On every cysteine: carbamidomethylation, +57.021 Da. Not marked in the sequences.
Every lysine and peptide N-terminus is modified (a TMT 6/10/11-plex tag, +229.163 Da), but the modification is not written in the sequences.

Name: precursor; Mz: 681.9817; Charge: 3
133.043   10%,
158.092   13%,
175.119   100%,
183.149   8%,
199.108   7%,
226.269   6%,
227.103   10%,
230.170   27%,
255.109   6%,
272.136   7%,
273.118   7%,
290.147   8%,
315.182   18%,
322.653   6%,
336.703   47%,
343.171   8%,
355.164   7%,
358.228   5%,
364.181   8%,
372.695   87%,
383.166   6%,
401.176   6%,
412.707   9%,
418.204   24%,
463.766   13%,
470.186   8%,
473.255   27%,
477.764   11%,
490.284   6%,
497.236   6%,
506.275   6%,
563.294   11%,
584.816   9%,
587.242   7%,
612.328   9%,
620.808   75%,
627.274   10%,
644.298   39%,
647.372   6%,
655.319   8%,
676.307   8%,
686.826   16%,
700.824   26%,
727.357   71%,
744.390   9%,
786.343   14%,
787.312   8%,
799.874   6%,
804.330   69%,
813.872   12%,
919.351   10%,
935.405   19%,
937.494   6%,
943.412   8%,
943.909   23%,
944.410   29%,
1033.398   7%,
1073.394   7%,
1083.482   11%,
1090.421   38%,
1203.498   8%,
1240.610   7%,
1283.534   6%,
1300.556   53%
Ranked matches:
1. AGDRDPLGNDCPEQDR: very strong, 99%
PTMs: only the fixed ones | Elemental formula: C78[13C]4H131N26[15N]O32S | Mass error: -2.2 ppm | Matched intensity: 78% | Backbone bonds with an ion: 13 of 15 | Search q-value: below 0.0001 | From protein: UbiA prenyltransferase domain-containing protein 1 (UBIAD1, Q9Y5Z9) | Protein positions: 21-36 | Organism: Homo sapiens | Observed mass: 2042.923 Da | Residues whose order the peaks leave open: A1-G2, P12-E13
Peak identities:
mz,ion
133.043,imm(C(cam))
158.092,y1-17
175.119,y1
199.108,internal-PE-28
227.103,internal-PE
230.170,whole tag
272.136,y2-18
273.118,y2-17
290.147,y2
315.182,b4(2+)
322.653,y5(2+)
355.164,internal-PEQ
358.228,b2
364.181,b5-17(2+)
372.695,b5(2+)
401.176,y3-17
412.707,b6-17(2+)
418.204,y3
470.186,internal-PEQD
473.255,b3
477.764,b7(2+)
497.236,internal-PLGND
506.275,b8(2+)
563.294,b9(2+)
612.328,b4-17
620.808,b10(2+)
627.274,y5-17
644.298,y5
676.307,prec-17(3+)
700.824,b11(2+)
727.357,b5-17
744.390,b5
786.343,y13(2+)
804.330,y6
813.872,b13(2+)
919.351,y7
937.494,b7-17
1033.398,y8
1073.394,y9-17
1090.421,y9
1203.498,y10
1240.610,b10
1283.534,y11-17
1300.556,y11

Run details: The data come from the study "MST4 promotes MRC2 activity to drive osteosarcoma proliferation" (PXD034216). Source organism: Homo sapiens. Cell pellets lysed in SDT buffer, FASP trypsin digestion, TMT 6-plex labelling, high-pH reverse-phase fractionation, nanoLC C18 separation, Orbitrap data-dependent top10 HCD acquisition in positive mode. Sample details: strain: SaOS-2; material: osteosarcoma cells; tmt mix: MST4 overexpression and empty vector control, three replicates each. Protein digestion was performed with trypsin. Which instrument and fragmentation? Orbitrap Fusion and HCD.